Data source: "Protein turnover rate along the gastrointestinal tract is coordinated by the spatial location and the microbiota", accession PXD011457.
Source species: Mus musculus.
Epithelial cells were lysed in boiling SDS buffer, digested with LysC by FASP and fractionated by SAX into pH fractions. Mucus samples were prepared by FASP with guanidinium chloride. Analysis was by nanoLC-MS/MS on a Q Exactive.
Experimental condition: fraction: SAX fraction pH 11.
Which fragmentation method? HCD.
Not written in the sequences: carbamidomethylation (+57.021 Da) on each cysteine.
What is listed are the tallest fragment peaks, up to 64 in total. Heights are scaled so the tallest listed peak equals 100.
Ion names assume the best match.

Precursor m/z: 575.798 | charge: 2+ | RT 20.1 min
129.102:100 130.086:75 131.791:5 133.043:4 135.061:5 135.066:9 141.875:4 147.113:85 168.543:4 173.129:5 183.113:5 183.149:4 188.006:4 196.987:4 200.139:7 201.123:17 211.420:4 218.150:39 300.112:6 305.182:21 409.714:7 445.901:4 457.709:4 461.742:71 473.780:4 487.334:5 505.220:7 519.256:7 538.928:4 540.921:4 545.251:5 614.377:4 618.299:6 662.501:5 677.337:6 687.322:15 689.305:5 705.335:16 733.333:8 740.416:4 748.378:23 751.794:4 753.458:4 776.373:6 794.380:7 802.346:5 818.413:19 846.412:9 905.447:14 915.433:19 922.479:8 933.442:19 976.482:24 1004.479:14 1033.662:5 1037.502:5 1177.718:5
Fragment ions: [(147.113, "y_1 +K"), (218.150, "y_2 +A"), (305.182, "y_3 +S"), (922.479, "y_8"), (461.742, "y_8^2"), (1037.502, "y_9 +D"), (519.256, "y_9^2"), (545.251, "b_4"), (733.333, "b_6 +TS"), (846.412, "b_7 +L"), (933.442, "b_8 +S"), (1004.479, "b_9 +A"), (129.102, "y_1-18"), (130.086, "y_1-17"), (200.139, "y_2-18"), (905.447, "y_8-17"), (915.433, "b_8-18"), (201.123, "a_2"), (705.335, "a_6"), (818.413, "a_7"), (976.482, "a_9"), (505.220, "internal CRTS"), (133.043, "imm C(cam)")]
Putative peptide: LDCRTSLSAK - very high
PTMs: only the fixed ones | Theoretical neutral mass: 1149.5812 Da | Matched intensity: 75% | Bond coverage: 7 of 9 | Source protein: Non-selective voltage-gated ion channel VDAC3 (Vdac3, Q60931) | Protein's organism: Mus musculus | Observed mass: 1149.581 Da